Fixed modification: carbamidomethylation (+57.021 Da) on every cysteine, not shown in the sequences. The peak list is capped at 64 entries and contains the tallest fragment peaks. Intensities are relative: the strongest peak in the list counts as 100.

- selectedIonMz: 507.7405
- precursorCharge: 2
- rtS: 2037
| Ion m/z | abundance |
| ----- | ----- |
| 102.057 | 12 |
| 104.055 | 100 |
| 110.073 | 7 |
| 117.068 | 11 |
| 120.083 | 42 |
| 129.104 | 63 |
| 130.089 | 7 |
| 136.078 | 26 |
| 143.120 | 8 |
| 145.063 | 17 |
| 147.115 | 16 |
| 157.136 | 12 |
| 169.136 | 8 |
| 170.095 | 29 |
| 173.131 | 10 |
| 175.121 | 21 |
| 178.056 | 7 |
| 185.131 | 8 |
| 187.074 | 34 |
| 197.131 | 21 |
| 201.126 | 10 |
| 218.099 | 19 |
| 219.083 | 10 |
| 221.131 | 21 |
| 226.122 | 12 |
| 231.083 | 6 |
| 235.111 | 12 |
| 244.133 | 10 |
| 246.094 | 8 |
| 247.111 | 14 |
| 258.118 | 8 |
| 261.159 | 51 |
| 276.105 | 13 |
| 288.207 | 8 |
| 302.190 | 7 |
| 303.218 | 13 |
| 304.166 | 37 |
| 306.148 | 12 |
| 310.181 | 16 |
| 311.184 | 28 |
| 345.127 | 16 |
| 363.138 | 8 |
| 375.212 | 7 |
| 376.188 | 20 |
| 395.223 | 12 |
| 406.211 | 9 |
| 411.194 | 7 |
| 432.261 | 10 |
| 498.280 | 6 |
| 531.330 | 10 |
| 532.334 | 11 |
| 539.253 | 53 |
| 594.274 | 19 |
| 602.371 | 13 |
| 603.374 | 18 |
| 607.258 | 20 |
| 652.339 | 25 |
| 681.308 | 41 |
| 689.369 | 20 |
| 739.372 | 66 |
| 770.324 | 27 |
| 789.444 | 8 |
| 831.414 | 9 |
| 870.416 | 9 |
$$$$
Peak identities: 104.055 -> M immonium, 117.068 -> a2, 129.104 -> y1-H2O, 130.089 -> y1-NH3, 136.078 -> Y immonium, 145.063 -> b2, 147.115 -> y1, 244.133 -> y2-NH3, 261.159 -> y2, 276.105 -> b3, 345.127 -> b4-H2O, 363.138 -> b4, 376.188 -> y3, 539.253 -> y4, 652.339 -> y5, 739.372 -> y6, 870.416 -> y7
Proposed peptides:
#1 SGMSIYDNK (0.99)
Modifications: none | Formula: C42H67N11O16S | Error: +17.4 ppm | Share of listed intensity explained: 42% | Backbone bonds with an ion: 7 of 8 | Protein: Choloylglycine hydrolase family protein (RAK27_17955, A0AAW9K8N1) | Neutral mass: 1013.466 Da | Residues the ladder does not order: S1-G2

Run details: Sample details: material: bacterial cells; medium: meat simulation medium; time: exponential growth phase. Proteolysis: trypsin. Measured on Q Exactive HF-X (HCD).